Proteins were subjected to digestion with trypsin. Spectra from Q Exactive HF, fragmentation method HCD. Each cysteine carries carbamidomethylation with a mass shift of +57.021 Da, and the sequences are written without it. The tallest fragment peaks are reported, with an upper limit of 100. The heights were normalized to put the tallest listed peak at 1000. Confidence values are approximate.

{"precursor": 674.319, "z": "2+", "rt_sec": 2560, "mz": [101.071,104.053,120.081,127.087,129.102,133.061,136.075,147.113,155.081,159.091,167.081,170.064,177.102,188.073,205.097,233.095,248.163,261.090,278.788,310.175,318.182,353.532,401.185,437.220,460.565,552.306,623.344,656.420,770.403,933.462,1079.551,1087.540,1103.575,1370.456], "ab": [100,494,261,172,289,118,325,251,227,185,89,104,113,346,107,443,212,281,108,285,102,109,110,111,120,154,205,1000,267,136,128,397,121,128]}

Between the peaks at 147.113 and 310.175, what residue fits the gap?
Spacing 163.062 -> tyrosine (Y), residue mass 163.063.

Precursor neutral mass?
Take the m/z, subtract 1.00728, multiply what remains by 2, and you get 1346.623 Da.

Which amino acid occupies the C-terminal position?
The residue is lysine (K).

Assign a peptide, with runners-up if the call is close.
1. MEGPYFAIEYK (0.99)

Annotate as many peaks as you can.
147.113 (y1); 310.175 (y2); 552.306 (y4); 623.344 (y5); 770.403 (y6); 933.462 (y7); 1087.540 (y9); 261.090 (b2); 129.102 (y1-H2O); 233.095 (a2); 127.087 (int. GP-CO); 155.081 (int. GP); 104.053 (M immonium); 120.081 (F immonium); 136.075 (Y immonium)

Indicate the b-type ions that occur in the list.
b2.

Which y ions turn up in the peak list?
y1, y2, y4, y5, y6, y7 and y9.